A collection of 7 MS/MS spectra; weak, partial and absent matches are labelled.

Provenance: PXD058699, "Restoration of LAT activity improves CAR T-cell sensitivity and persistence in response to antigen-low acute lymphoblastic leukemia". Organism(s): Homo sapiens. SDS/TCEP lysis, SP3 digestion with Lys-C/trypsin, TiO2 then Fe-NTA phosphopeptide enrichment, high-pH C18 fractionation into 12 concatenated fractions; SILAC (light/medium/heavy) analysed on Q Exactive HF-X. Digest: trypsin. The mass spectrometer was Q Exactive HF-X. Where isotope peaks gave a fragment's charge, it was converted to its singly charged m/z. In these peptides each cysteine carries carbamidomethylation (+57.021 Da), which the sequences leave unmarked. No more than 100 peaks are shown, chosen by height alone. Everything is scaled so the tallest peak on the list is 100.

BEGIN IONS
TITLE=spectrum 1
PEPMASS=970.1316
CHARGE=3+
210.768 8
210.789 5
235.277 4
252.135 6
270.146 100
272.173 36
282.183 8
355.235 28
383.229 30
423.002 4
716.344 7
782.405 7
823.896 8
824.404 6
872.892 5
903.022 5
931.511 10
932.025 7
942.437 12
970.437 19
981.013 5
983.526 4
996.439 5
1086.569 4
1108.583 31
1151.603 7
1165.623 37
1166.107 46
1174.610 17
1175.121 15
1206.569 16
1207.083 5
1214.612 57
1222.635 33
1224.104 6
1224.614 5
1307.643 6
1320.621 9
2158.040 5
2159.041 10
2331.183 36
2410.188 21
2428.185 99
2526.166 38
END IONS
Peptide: TPAIPTAVNLADSRT(ph)PAAAAAMNLAS(ph)PR, 45%; TPAIPTAVNLADS(ph)RTPAAAAAMNLAS(ph)PR, 45%
Too few site-determining ions to place the modification firmly.
Protein: Serine/arginine repetitive matrix protein 2 (SRRM2, Q9UQ35)
Precursor neutral mass: 2907.373 Da
Annotation (top candidate):
b3 270.146
y24-98 2428.185
y24-98^2+ 1214.612
y24 2526.166
y2 272.173
y13-98 1222.635
b4 383.229
a4 355.235
y21-98 2159.041
y13 1320.621
internal PAI 282.183
y16-98^2+ 823.896
b3-18 252.135
y16-98^2+ M+1 824.404
y16^2+ 872.892

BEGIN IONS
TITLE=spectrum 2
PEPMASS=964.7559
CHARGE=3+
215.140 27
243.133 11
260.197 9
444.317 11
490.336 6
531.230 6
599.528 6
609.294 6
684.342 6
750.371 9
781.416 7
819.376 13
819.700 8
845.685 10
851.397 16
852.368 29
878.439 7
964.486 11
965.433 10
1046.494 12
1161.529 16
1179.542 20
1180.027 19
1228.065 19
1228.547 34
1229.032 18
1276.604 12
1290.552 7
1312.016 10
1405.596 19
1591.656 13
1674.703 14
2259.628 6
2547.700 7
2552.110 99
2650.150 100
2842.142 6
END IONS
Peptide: ELPPPSEEIKT(ph)GEDEDEEDNDALLK, 55%; ELPPPS(ph)EEIKTGEDEDEEDNDALLK, 45%
Too few site-determining ions to place the modification firmly.
Protein: THO complex subunit 1 (THOC1, Q96FV9)
Precursor neutral mass: 2891.246 Da
Annotation (top candidate):
y23 2650.150
y23-98 2552.110
a2 215.140
y21-98^2+ 1179.542
y12 1405.596
y22-98^2+ 1228.065
y10 1161.529
y15-98 1674.703
y14 1591.656
y9 1046.494
y4 444.317
b2 243.133
b7 750.371
y2 260.197
y11 1290.552

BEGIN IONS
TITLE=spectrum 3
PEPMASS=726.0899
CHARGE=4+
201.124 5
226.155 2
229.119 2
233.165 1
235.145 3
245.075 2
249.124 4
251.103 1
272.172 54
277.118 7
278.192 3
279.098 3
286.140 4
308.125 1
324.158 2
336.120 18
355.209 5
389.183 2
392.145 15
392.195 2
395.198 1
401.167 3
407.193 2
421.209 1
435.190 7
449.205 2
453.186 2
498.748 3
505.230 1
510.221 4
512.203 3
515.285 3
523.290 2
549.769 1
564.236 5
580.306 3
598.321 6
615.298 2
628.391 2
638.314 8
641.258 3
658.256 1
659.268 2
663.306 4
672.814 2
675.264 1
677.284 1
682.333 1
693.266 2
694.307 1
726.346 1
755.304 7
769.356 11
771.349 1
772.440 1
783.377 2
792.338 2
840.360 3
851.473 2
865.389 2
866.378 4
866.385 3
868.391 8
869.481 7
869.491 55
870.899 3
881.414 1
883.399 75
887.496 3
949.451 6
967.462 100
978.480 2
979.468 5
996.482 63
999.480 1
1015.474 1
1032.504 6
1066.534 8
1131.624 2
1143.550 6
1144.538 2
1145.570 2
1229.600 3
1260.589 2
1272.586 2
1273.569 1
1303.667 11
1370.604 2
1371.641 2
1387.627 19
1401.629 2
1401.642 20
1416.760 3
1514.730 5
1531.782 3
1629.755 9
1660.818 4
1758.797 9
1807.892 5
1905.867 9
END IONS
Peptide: KPPEADMNIFEDIGDYVPSTTKT(ph)PR, 99%
Error: +0.1 ppm
Bond coverage: 18 of 24
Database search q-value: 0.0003
Protein: Protein Red (IK, Q13123)
Precursor neutral mass: 2900.330 Da
Annotation:
y8 967.462
b8 883.399
b9 996.482
y2 272.172
y12 1401.642
b12 1387.627
internal GDY 336.120
internal FED 392.145
b7 769.356
y12-98 1303.667
y15 1758.797
y14 1629.755
y16 1905.867
b6 638.314
y9 1066.534
y8-98 869.481
internal FE 277.118
internal GDYV 435.190
y8-18 949.451
b10 1143.550
internal DI-28 201.124
y16-98 1807.892
y3-98 355.209
y13 1514.730
internal FE-28 249.124
y15-98 1660.818
internal DIG 286.140
b8-17 866.378
internal PPEAD 510.221
internal DIGD 401.167
y15-18^2+ 870.899
y14-98 1531.782
internal PSTTK 515.285
b9^2+ 498.748
internal DY 279.098
y13-98 1416.760
internal PPEADM 641.258
y10 1229.600
b12-17 1370.604
b5 523.290
internal DI 229.119
y6 783.377
b11 1272.586
b9-18 978.480
b2 226.155
y10^2+ 615.298
internal IGDY 449.205
y10-98 1131.624
internal PPE 324.158
internal ED 245.075
y3 453.186
b8-18 865.389
y11^2+ 672.814
y6^2+ 392.195
internal DY-28 251.103
internal IFED 505.230
b12^2+ 694.307
y7-98 772.440
y5 682.333

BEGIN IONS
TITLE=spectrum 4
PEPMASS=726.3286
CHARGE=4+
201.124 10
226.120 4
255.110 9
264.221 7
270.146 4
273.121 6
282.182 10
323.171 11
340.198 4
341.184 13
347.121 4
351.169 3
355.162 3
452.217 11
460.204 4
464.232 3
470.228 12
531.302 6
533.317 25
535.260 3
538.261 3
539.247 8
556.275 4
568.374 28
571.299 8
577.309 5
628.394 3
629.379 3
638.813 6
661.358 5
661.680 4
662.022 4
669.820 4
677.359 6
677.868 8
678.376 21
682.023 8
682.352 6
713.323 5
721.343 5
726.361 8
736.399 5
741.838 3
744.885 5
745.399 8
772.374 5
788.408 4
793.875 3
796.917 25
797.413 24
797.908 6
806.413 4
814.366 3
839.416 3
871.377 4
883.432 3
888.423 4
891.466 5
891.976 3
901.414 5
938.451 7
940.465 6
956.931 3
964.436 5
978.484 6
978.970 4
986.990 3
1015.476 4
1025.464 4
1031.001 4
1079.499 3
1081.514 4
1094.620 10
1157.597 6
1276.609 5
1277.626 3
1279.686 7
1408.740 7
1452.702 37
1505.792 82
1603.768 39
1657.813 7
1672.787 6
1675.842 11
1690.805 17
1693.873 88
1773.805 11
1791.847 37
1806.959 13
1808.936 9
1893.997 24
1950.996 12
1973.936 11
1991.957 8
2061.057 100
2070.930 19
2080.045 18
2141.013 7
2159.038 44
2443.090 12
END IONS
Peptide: LSSGDPSTSPSLS(ph)QTTPSKDTDDQSRK, 25%; LSSGDPSTSPSLSQT(ph)TPSKDTDDQSRK, 25%; LSSGDPSTSPSLSQTT(ph)PSKDTDDQSRK, 20%; LSSGDPSTSPS(ph)LSQTTPSKDTDDQSRK, 15%
Too few site-determining ions to place the modification firmly.
Protein: Protein phosphatase EYA3 (EYA3, Q99504)
Precursor neutral mass: 2901.285 Da
Annotation (top candidate):
y18 2070.930
y22 2443.090
b2 201.124
b6-18 539.247
y17-98^2+ 938.451
y11^2+ 638.813
b20-98^2+ 978.484
y8 964.436
y25^3+ 901.414
y11 1276.609
b3-18 270.146
b5 460.204
b9-18 814.366
y18-98^2+ 986.990
y19^2+ 1079.499
y9-17^2+ 538.261

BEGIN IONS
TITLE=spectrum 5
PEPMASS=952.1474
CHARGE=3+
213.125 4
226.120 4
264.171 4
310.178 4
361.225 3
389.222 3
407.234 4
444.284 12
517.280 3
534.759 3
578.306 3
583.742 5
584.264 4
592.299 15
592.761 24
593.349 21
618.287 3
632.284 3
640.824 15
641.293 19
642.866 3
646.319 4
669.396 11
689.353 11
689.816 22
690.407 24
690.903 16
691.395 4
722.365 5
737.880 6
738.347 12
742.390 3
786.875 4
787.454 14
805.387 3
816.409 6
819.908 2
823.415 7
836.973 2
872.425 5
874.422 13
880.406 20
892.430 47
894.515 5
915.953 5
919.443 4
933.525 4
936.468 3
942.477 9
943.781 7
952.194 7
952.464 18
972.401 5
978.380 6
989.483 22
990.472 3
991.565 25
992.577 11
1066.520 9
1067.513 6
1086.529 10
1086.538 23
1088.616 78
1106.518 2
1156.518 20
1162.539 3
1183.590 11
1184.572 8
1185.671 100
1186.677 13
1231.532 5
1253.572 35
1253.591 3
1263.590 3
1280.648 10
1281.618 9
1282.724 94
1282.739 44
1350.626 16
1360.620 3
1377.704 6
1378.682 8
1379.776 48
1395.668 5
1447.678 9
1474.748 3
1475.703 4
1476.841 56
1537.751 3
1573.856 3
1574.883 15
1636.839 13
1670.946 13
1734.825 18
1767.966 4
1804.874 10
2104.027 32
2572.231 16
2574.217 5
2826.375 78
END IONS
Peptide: VISHDRDS(ph)PPPPPPPPPPPQPQPSLK, 95%
Error: -0.4 ppm
Bond coverage: 13 of 25
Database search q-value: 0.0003
Protein: Protein virilizer homolog (VIRMA, Q69YN4)
Precursor neutral mass: 2853.420 Da
Annotation:
y11 1185.671
y12 1282.724
y10 1088.616
y14 1476.841
y13 1379.776
b8-98 892.430
y9 991.565
b10^2+ 592.761
b9-98 989.483
b12^2+ 689.816
y11^2+ 593.349
b11^2+ 641.293
b12-98^2+ 640.824
b11-98^2+ 592.299
y15^2+ 787.454
y16 1670.946
y11 M+1 1186.677
y4 444.284
b13^2+ 738.347
b13-98^2+ 689.353
b11-98 1183.590
y6 669.396
y9 M+1 992.577
b12-98 1280.648
b10-98 1086.529
a13 1447.678
b7 823.415
b13-98 1377.704
b14-98^2+ 737.880
y8 894.515
b8-18 972.401
b10-18^2+ 583.742
b14^2+ 786.875
b13 1475.703
y17 1767.966
internal PQ 226.120
internal PPPPQ 517.280
b11-18^2+ 632.284
b7-18 805.387
y15 1573.856
internal PPPP 389.222
b14-98 1474.748
b12-18 1360.620

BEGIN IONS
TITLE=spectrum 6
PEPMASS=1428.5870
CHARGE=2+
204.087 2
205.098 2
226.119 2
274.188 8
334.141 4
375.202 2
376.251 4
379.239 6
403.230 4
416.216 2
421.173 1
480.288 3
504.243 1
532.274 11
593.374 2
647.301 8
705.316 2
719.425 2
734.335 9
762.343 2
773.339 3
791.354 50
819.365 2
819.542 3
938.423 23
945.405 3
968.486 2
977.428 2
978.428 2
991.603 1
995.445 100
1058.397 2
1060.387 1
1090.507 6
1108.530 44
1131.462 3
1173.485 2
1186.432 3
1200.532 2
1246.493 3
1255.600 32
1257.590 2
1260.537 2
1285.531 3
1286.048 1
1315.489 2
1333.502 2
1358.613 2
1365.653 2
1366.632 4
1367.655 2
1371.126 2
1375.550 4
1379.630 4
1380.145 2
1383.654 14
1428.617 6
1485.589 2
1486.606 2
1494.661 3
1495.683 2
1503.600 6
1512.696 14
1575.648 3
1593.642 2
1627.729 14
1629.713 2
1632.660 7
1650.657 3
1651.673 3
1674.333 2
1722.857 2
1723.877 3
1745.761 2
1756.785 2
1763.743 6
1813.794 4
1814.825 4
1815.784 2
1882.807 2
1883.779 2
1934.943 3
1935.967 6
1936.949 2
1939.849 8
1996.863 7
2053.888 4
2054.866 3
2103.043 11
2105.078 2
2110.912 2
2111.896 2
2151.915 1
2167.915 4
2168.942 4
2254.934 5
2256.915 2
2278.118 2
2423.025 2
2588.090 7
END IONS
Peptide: AVFGESGGGGGS(ph)GEDEQFLGFGSDEEVR, 99%
Error: +1.2 ppm
Bond coverage: 20 of 27
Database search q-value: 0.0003
Protein: Histone-lysine N-methyltransferase 2A (KMT2A, Q03164)
Precursor neutral mass: 2855.159 Da
Annotation:
y9 995.445
y7 791.354
y10 1108.530
y11 1255.600
y8 938.423
y12 1383.654
y13 1512.696
y14 1627.729
y4 532.274
y6 734.335
y2 274.188
y5 647.301
y18-98 1939.849
y26-98 2588.090
y19-98 1996.863
b17-98 1503.600
b19-98 1763.743
y23-98 2254.934
y16 1813.794
y3 403.230
internal FGE 334.141
y22-98 2167.915
b16-98 1375.550
y20-98 2053.888
y12-17 1366.632
b18-98 1650.657
y7-18 773.339
b12-98 945.405
b15-98 1246.493
b18-98 M+1 1651.673
b14-98 1131.462
y9-18 M+1 978.428
internal FG 205.098
y17-98 1882.807
y9-18 977.428
y13-17 1495.683
b10 819.365
y21-98 2110.912
b4 375.202
b8 705.316
y15 1756.785
b9 762.343
y12-18 1365.653
internal FGES 421.173
b5 504.243

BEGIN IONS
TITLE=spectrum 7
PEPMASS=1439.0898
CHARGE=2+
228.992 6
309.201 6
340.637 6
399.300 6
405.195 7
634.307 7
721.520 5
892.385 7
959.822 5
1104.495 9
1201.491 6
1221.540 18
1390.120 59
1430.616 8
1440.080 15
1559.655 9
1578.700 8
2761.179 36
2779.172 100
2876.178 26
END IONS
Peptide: T(ph)ATDSDERIDDEIDTEVEETQEEK, 25%; TATDS(ph)DERIDDEIDTEVEETQEEK, 20%; TAT(ph)DSDERIDDEIDTEVEETQEEK, 15%
Too few site-determining ions to place the modification firmly.
Precursor neutral mass: 2876.165 Da
Annotation (top candidate):
y10 1221.540
y13 1578.700
y7 892.385
y3 405.195
y5 634.307
b11-98 1201.491